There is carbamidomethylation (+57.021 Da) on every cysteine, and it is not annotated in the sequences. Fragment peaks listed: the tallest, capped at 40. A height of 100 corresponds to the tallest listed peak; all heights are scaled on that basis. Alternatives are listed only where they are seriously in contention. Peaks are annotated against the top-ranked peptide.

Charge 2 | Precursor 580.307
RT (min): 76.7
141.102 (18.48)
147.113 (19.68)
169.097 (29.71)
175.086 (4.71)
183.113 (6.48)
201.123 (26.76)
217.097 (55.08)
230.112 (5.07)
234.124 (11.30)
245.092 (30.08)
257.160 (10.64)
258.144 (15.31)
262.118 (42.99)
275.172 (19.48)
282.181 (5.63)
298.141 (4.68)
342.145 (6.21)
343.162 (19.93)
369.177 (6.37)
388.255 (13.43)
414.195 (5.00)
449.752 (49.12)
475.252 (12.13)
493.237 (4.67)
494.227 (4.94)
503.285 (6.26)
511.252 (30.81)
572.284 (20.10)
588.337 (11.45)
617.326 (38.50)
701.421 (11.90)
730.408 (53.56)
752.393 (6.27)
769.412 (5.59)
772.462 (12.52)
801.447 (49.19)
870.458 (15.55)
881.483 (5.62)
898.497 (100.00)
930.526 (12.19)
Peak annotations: {"147.113": "y1 +K", "275.172": "y2 +Q", "388.255": "y3 +L", "503.285": "y4 +D", "617.326": "y5 +N", "730.408": "y6 +I", "801.447": "y7 +A", "898.497": "y8 +P", "449.752": "y8++", "262.118": "b2 +FN", "257.160": "y2-H2O", "258.144": "y2-NH3", "245.092": "b2-NH3", "342.145": "b3-NH3", "234.124": "a2", "141.102": "int. PA-CO", "169.097": "int. PA", "282.181": "int. PAI", "343.162": "int. IND", "414.195": "int. AIND", "511.252": "int. PAIND"}
Peptide candidates:
* FNPAINDLQK - near certain
Molecular formula: C52H82N14O16
Calculated mass: 1158.6033 Da
Cleavages seen: 8 of 9
Protein match: Oxidoreductase (B9G79_11355, A0A1Z3N9M5)
Location: 125-134
Taxon: Bdellovibrio bacteriovorus
Probably co-isolated: EVSAALLAEQK (2+, m/z 579.82): y4 475.252, y5 588.337, y6 701.421, y7 772.462, y9 930.526

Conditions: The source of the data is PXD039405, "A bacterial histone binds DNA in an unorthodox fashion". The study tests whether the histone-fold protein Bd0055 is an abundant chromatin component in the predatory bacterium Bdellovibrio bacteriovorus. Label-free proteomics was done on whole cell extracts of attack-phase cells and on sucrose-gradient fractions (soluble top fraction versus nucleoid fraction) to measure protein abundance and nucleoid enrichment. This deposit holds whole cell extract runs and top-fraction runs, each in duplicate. The sample: organism: Bdellovibrio bacteriovorus; material: cells; extract: whole cell extract; method: Q Exactive, HCD, 120 min gradient. Digest: trypsin. The peptide ions were fragmented by HCD.